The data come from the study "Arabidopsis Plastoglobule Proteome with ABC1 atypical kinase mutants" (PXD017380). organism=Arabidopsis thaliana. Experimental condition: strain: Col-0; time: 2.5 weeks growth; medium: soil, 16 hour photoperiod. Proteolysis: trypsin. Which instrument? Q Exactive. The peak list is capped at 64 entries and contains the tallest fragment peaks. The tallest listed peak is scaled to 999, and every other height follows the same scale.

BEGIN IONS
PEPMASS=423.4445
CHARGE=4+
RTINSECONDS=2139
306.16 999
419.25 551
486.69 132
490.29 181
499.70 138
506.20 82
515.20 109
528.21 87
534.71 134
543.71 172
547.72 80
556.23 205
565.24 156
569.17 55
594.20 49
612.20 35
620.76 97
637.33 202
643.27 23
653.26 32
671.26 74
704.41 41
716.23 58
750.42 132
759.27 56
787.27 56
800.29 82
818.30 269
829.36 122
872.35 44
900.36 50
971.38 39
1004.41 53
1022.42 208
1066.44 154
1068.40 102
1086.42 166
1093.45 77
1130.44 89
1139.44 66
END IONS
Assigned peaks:
y2 306.16
y3 419.25
a5 643.27
b5-H2O 653.26
b5 671.26
b6-H2O 800.29
b6 818.30
b10-CH4SO 1066.44
b10 1130.44
Assignment: EQIFEM[Oxidation]PTGGAAIMR, carrying an aluminium ion in place of three protons (+23.958 Da) at an undetermined site 0.40 or other 0.60